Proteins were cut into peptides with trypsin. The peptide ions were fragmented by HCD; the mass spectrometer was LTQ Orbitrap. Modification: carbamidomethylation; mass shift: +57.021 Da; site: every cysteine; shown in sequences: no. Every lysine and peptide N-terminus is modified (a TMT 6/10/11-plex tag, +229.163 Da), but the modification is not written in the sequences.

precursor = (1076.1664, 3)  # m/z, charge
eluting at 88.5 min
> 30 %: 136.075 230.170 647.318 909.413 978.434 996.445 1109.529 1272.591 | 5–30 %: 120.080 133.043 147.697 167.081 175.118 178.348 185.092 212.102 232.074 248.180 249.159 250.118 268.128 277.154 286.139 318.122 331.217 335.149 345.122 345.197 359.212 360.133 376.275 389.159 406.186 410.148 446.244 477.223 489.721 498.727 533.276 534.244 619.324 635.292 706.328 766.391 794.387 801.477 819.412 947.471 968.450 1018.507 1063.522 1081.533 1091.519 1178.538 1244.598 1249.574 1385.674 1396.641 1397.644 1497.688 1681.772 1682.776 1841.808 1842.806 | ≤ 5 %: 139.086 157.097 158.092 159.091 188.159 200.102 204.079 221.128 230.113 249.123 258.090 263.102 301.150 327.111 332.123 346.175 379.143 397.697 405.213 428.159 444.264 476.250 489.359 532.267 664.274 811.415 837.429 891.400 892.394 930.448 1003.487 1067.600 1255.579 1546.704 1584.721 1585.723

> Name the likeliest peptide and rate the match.
ESSNFDSIYICPSTFACAQLATGAACR [99%]

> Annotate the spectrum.
ion	m/z
y1	175.118
y2	335.149
y3	406.186
y4	477.223
y5	534.244
y6	635.292
y7	706.328
y8	819.412
y9	947.471
y10	1018.507
y11	1178.538
y12	1249.574
y13	1396.641
y14	1497.688
y15	1584.721
y16	1681.772
y17	1841.808
b1	359.212
b2	446.244
b3	533.276
b4	647.318
b5	794.387
b6	909.413
b7	996.445
b8	1109.529
b9	1272.591
b10	1385.674
y1-NH3	158.092
y2-NH3	318.122
y3-NH3	389.159
y9-NH3	930.448
b6-H2O	891.400
b6-NH3	892.394
b7-H2O	978.434
b8-H2O	1091.519
a1	331.217
a4	619.324
a5	766.391
a7	968.450
a8	1081.533
a9	1244.598
internal PS-CO	157.097
internal PS-H2O	167.081
internal PS	185.092
internal AQ	200.102
internal AC-CO	204.079
internal ATG-H2O	212.102
internal TF-CO	221.128
internal ATG	230.113
internal AC	232.074
internal TF	249.123
internal IY-CO	249.159
internal CP	258.090
internal FD	263.102
internal PST-H2O	268.128
internal IY	277.154
internal PST	286.139
internal ATGA	301.150
internal CPS-H2O	327.111
internal CPS	345.122
internal CAQ	360.133
internal FAC	379.143
internal PSTFAC	664.274
imm(F)	120.080
imm(C(cam))	133.043
imm(Y)	136.075
intact tag	230.170
y13 isotope	1397.644
y15 isotope	1585.723
y16 isotope	1682.776
y17 isotope	1842.806

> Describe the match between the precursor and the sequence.
Against the calculated m/z of 1076.1650, the error is +1.3 ppm.